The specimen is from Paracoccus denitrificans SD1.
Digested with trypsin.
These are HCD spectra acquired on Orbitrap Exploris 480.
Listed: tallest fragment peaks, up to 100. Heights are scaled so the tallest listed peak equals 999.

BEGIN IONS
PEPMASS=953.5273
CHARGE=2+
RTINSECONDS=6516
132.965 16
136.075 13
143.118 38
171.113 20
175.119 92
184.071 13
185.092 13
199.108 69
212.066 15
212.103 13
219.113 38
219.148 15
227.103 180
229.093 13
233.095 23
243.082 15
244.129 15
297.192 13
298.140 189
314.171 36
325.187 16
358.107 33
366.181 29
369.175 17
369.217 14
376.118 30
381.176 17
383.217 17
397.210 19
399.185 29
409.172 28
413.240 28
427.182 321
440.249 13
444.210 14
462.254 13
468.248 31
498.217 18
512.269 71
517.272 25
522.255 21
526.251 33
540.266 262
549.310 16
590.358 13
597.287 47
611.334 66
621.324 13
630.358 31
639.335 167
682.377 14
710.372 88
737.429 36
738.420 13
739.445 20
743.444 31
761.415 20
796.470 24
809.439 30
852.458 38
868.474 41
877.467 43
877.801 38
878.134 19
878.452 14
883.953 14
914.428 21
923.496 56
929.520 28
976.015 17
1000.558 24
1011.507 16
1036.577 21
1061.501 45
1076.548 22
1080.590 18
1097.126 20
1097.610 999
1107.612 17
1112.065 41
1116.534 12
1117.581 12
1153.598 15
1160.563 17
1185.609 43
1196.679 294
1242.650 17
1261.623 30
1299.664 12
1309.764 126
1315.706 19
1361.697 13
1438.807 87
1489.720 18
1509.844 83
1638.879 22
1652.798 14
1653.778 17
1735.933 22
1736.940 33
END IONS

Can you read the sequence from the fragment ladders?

The precursor ion at m/z 953.5273 carries charge 2+, so its neutral mass is 1905.040 Da.

In the y series, reading runs from the C-terminus and begins at water plus a proton (19.018):
y1 175.119: +156.101 = R
y ion 517.272: +342.153 = a gap, not read here
y ion 630.358: +113.086 = L/I
y ion 743.444: +113.086 = L/I
y ion 929.520: +186.076 = W
y ion 1000.558: +71.038 = A
y ion 1097.610: +97.052 = P
y ion 1196.679: +99.069 = V
y ion 1309.764: +113.085 = L/I
y ion 1438.807: +129.043 = E
y ion 1509.844: +71.037 = A
y ion 1638.879: +129.035 = E
y ion 1735.933: +97.054 = P
What is left from the last y ion to MH+: 170.11 = possibly A + V, or G + L/I

Here is the b series, read from the N-terminus and starting from a proton (1.007):
b2 171.113: +170.106 = possibly A + V, or G + L/I
b4 397.210: +226.097 = possibly E + P
b5 468.248: +71.038 = A
b6 597.287: +129.039 = E
b7 710.372: +113.085 = L/I
b8 809.439: +99.067 = V

Reading, N- to C-terminus: [170.106]PEAELVPAWLL[342.153]R (unresolved stretches are given as masses). Leu and Ile weigh the same, so both are written L.

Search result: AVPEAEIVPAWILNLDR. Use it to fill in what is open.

The gap of 170.106 is AV, calculated 170.106.
The gap of 342.153 is NLD, calculated 342.154.
Total: 1905.036 Da calculated, 1905.040 Da from the precursor.

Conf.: 99%
Interpreted peaks: y9 1097.61, internal PEAE 427.18, y10 1196.68, internal PEAEI 540.27, internal PEA 298.14, internal PE 227.10, internal PEAEIV 639.34, y11 1309.76, y1 175.12, b7 710.37, y12 1438.81, y13 1509.84, internal PE-CO 199.11, b6 597.29, y15^2 868.47, a2 143.12, internal AEI 314.17, y15 iso1 1736.94, b5 468.25, y6 743.44, y5 630.36, b8 809.44, internal AEIV 413.24, y7 929.52, y4 517.27, y8 1000.56, y14 1638.88, y15 1735.93, b2 171.11, b4 397.21, y9-NH3 1080.59, y9^2 549.31, a7 682.38, a5 440.25